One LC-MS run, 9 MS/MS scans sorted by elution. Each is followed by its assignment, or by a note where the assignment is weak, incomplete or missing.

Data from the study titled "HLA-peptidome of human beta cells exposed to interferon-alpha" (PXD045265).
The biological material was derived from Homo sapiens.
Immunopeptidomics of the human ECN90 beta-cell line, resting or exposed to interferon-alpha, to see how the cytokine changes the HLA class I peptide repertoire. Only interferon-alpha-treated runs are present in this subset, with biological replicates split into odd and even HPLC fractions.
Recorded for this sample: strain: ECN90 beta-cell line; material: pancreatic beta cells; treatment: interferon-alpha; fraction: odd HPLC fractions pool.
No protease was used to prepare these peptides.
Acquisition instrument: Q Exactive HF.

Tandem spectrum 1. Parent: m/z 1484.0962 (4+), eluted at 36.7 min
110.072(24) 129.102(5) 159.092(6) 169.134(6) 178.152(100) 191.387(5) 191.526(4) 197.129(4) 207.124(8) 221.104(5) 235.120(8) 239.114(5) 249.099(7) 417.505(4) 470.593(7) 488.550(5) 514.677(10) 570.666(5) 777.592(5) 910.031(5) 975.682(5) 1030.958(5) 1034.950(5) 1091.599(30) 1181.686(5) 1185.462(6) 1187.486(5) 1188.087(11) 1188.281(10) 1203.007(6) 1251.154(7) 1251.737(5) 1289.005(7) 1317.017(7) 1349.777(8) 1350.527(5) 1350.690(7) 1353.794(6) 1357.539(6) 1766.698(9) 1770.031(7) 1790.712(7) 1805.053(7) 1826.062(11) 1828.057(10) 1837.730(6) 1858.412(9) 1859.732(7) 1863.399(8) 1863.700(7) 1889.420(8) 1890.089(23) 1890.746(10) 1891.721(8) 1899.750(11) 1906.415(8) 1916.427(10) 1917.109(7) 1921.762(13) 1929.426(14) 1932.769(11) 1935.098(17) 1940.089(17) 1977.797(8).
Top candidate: no reliable match

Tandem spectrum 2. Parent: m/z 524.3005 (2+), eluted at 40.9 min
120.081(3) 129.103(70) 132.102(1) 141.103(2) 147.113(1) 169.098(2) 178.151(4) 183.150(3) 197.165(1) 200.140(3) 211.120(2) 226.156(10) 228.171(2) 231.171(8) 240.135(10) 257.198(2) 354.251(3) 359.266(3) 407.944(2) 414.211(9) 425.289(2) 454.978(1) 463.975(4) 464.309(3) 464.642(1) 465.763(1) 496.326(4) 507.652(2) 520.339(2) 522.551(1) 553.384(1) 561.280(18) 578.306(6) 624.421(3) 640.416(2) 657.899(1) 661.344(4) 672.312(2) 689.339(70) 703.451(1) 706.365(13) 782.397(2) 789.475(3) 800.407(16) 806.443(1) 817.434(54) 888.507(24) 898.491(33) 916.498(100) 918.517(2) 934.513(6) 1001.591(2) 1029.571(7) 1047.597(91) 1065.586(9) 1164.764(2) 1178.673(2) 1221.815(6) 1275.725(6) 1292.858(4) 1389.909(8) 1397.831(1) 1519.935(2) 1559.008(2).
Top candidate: ARADFQKVL
Reliability: 0.95
Lower-ranked matches: none
Fragment ions:
120.081(3) [imm F] 129.103(70) [none] 132.102(1) [y1+] 141.103(2) [none] 147.113(1) [none] 169.098(2) [none] 178.151(4) [none] 183.150(3) [none] 197.165(1) [none] 200.140(3) [none] 211.120(2) [b2-NH3+] 226.156(10) [none] 228.171(2) [internal KV] 231.171(8) [y2+] 240.135(10) [none] 257.198(2) [none] 354.251(3) [none] 359.266(3) [y3+] 407.944(2) [none] 414.211(9) [b4+] 425.289(2) [none] 454.978(1) [none] 463.975(4) [none] 464.309(3) [none] 464.642(1) [none] 465.763(1) [none] 496.326(4) [none] 507.652(2) [none] 520.339(2) [none] 522.551(1) [none] 553.384(1) [none] 561.280(18) [b5+] 578.306(6) [none] 624.421(3) [none] 640.416(2) [none] 657.899(1) [none] 661.344(4) [a6+] 672.312(2) [b6-NH3+] 689.339(70) [b6+] 703.451(1) [none] 706.365(13) [none] 782.397(2) [none] 789.475(3) [none] 800.407(16) [b7-NH3+] 806.443(1) [none] 817.434(54) [b7+] 888.507(24) [a8+] 898.491(33) [b8-H2O+] 916.498(100) [b8+] 918.517(2) [none] 934.513(6) [none] 1001.591(2) [none] 1029.571(7) [none] 1047.597(91) [prec+] 1065.586(9) [none] 1164.764(2) [none] 1178.673(2) [none] 1221.815(6) [none] 1275.725(6) [none] 1292.858(4) [none] 1389.909(8) [none] 1397.831(1) [none] 1519.935(2) [none] 1559.008(2) [none].

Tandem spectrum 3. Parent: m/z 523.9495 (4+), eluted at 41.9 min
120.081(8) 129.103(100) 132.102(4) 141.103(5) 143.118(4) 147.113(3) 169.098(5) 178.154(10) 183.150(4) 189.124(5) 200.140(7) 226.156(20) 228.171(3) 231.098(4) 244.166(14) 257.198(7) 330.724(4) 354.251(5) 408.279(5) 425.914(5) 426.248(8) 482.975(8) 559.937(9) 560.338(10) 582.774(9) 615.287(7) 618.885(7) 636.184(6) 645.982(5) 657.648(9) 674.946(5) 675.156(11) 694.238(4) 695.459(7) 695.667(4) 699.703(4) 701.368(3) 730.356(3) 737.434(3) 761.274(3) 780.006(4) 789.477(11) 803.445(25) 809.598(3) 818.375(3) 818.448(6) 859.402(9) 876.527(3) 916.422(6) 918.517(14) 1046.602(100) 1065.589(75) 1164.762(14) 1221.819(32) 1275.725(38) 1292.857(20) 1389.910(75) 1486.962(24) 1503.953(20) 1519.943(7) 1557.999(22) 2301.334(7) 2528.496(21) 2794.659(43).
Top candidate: none found

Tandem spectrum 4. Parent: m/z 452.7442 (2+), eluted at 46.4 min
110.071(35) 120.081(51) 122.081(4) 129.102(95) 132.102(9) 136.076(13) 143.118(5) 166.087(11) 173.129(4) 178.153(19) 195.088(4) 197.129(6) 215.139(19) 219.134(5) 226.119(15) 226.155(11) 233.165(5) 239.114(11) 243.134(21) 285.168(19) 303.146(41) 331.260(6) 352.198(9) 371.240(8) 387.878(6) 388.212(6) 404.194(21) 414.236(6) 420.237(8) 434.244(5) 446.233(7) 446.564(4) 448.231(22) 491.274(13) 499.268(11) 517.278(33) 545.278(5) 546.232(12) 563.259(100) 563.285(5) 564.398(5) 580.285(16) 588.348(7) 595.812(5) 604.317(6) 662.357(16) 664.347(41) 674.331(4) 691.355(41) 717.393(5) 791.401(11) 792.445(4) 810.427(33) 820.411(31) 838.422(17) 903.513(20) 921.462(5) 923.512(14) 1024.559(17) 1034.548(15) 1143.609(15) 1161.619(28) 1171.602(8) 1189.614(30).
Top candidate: LEVEGKMV
Reliability: 0.90
Lower-ranked matches: none
Fragment ions:
110.071(35) [none] 120.081(51) [none] 122.081(4) [none] 129.102(95) [none] 132.102(9) [none] 136.076(13) [none] 143.118(5) [none] 166.087(11) [none] 173.129(4) [none] 178.153(19) [none] 195.088(4) [none] 197.129(6) [none] 215.139(19) [a2+] 219.134(5) [none] 226.119(15) [none] 226.155(11) [none] 233.165(5) [none] 239.114(11) [none] 243.134(21) [b2+] 285.168(19) [none] 303.146(41) [none] 331.260(6) [none] 352.198(9) [none] 371.240(8) [none] 387.878(6) [none] 388.212(6) [none] 404.194(21) [none] 414.236(6) [none] 420.237(8) [none] 434.244(5) [y4+] 446.233(7) [none] 446.564(4) [none] 448.231(22) [none] 491.274(13) [none] 499.268(11) [none] 517.278(33) [none] 545.278(5) [y5-H2O+] 546.232(12) [none] 563.259(100) [none] 563.285(5) [y5+] 564.398(5) [none] 580.285(16) [none] 588.348(7) [none] 595.812(5) [none] 604.317(6) [none] 662.357(16) [y6+] 664.347(41) [none] 674.331(4) [none] 691.355(41) [none] 717.393(5) [none] 791.401(11) [y7+] 792.445(4) [none] 810.427(33) [none] 820.411(31) [none] 838.422(17) [none] 903.513(20) [none] 921.462(5) [none] 923.512(14) [none] 1024.559(17) [none] 1034.548(15) [none] 1143.609(15) [none] 1161.619(28) [none] 1171.602(8) [none] 1189.614(30) [none].
Likely co-fragmented peptide: RQYDKFLTHF/3 at m/z 452.23, with y1+ 166.087, b2+ 285.168, y2+ 303.146, y3+ 404.194, b3+ 448.231, y4+ 517.278, b4+ 563.259, y5+ 664.347, b5+ 691.355, y6+ 792.445, b6+ 838.422, b9+ 1189.614

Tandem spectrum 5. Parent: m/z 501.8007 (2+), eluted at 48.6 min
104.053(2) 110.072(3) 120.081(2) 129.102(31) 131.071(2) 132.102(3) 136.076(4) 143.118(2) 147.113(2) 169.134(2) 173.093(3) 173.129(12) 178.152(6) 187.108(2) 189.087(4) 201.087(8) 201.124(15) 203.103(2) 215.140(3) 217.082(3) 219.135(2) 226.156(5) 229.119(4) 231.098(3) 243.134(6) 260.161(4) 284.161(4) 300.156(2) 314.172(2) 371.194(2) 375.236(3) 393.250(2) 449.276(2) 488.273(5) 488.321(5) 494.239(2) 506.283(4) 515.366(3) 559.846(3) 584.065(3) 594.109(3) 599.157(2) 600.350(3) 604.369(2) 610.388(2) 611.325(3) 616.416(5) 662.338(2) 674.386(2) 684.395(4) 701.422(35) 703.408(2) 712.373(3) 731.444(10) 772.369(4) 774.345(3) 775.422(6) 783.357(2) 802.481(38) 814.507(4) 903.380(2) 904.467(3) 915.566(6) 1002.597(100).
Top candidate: SITNVLRSL
Reliability: 0.90
Lower-ranked matches: none
Fragment ions:
104.053(2) [none] 110.072(3) [none] 120.081(2) [none] 129.102(31) [none] 131.071(2) [none] 132.102(3) [y1+] 136.076(4) [none] 143.118(2) [none] 147.113(2) [none] 169.134(2) [none] 173.093(3) [none] 173.129(12) [a2+] 178.152(6) [none] 187.108(2) [none] 189.087(4) [none] 201.087(8) [none] 201.124(15) [b2+] 203.103(2) [none] 215.140(3) [none] 217.082(3) [none] 219.135(2) [y2+] 226.156(5) [none] 229.119(4) [none] 231.098(3) [none] 243.134(6) [none] 260.161(4) [none] 284.161(4) [b3-H2O+] 300.156(2) [none] 314.172(2) [none] 371.194(2) [none] 375.236(3) [y3+] 393.250(2) [none] 449.276(2) [none] 488.273(5) [none] 488.321(5) [y4+] 494.239(2) [none] 506.283(4) [none] 515.366(3) [none] 559.846(3) [none] 584.065(3) [none] 594.109(3) [none] 599.157(2) [none] 600.350(3) [none] 604.369(2) [none] 610.388(2) [none] 611.325(3) [none] 616.416(5) [none] 662.338(2) [none] 674.386(2) [none] 684.395(4) [none] 701.422(35) [none] 703.408(2) [none] 712.373(3) [none] 731.444(10) [none] 772.369(4) [none] 774.345(3) [none] 775.422(6) [none] 783.357(2) [none] 802.481(38) [y7+] 814.507(4) [none] 903.380(2) [none] 904.467(3) [none] 915.566(6) [y8+] 1002.597(100) [prec+].

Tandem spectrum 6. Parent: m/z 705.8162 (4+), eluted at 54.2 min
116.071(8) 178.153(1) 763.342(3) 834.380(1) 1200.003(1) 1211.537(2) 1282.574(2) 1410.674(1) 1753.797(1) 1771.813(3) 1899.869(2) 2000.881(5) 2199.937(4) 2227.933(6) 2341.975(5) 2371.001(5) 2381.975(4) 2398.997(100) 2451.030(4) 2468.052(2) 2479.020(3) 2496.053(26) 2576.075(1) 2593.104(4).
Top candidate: KVHGDNWQM(+15.99)QRTESGYESSDHISN-(-0.98)
Reliability: 0.40
Lower-ranked matches: none of these, 0.60
Fragment ions:
116.071(8) [none] 178.153(1) [none] 763.342(3) [none] 834.380(1) [none] 1200.003(1) [y20++] 1211.537(2) [none] 1282.574(2) [none] 1410.674(1) [none] 1753.797(1) [b15-NH3+] 1771.813(3) [none] 1899.869(2) [none] 2000.881(5) [none] 2199.937(4) [none] 2227.933(6) [none] 2341.975(5) [none] 2371.001(5) [none] 2381.975(4) [y20-NH3+] 2398.997(100) [y20+] 2451.030(4) [none] 2468.052(2) [none] 2479.020(3) [none] 2496.053(26) [none] 2576.075(1) [y22-NH3+] 2593.104(4) [y22+].

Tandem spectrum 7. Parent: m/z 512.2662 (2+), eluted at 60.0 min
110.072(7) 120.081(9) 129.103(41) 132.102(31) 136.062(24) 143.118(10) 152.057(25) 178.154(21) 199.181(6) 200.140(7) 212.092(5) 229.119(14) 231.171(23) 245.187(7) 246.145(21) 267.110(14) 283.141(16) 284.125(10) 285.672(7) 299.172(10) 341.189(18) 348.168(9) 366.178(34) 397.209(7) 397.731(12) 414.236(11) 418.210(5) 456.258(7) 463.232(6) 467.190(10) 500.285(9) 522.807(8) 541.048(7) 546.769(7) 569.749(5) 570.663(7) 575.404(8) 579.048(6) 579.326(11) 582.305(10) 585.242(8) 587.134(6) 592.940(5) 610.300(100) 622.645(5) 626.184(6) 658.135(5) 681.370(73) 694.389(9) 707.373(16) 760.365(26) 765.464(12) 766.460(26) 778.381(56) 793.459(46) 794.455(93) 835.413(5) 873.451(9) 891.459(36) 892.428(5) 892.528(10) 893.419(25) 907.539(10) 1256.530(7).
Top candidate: HEVPFPANI
Reliability: 0.95
Lower-ranked matches: none
Fragment ions:
110.072(7) [imm H] 120.081(9) [imm F] 129.103(41) [none] 132.102(31) [y1+] 136.062(24) [none] 143.118(10) [none] 152.057(25) [none] 178.154(21) [none] 199.181(6) [none] 200.140(7) [none] 212.092(5) [none] 229.119(14) [y2-NH3+] 231.171(23) [none] 245.187(7) [none] 246.145(21) [y2+] 267.110(14) [b2+] 283.141(16) [internal PAN] 284.125(10) [none] 285.672(7) [none] 299.172(10) [y3-H2O+] 341.189(18) [none] 348.168(9) [b3-H2O+] 366.178(34) [b3+] 397.209(7) [y4-NH3+] 397.731(12) [none] 414.236(11) [y4+] 418.210(5) [none] 456.258(7) [none] 463.232(6) [b4+] 467.190(10) [none] 500.285(9) [none] 522.807(8) [none] 541.048(7) [none] 546.769(7) [none] 569.749(5) [none] 570.663(7) [none] 575.404(8) [none] 579.048(6) [none] 579.326(11) [none] 582.305(10) [a5+] 585.242(8) [none] 587.134(6) [none] 592.940(5) [none] 610.300(100) [b5+] 622.645(5) [none] 626.184(6) [none] 658.135(5) [none] 681.370(73) [none] 694.389(9) [none] 707.373(16) [none] 760.365(26) [none] 765.464(12) [none] 766.460(26) [none] 778.381(56) [none] 793.459(46) [none] 794.455(93) [none] 835.413(5) [none] 873.451(9) [none] 891.459(36) [none] 892.428(5) [b8+] 892.528(10) [none] 893.419(25) [none] 907.539(10) [none] 1256.530(7) [none].

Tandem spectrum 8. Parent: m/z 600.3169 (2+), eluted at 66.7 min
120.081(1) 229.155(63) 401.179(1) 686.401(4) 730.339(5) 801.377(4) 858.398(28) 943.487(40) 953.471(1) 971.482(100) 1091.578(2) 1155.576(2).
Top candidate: REDSLEAGLPL
Reliability: 0.98
Lower-ranked matches: none
Fragment ions:
120.081(1) [none] 229.155(63) [y2+] 401.179(1) [b3+] 686.401(4) [none] 730.339(5) [b6+] 801.377(4) [b7+] 858.398(28) [b8+] 943.487(40) [a9+] 953.471(1) [b9-H2O+] 971.482(100) [b9+] 1091.578(2) [none] 1155.576(2) [none].

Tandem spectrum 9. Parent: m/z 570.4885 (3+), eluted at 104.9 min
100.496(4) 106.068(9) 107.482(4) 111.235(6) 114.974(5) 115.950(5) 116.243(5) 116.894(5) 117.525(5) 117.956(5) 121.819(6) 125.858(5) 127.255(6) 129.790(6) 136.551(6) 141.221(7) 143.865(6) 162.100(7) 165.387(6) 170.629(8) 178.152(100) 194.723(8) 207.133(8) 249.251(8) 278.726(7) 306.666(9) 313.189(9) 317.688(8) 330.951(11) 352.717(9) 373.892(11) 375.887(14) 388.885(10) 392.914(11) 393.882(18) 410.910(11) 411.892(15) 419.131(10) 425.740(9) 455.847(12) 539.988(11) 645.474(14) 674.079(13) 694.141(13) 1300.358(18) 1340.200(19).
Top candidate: no reliable match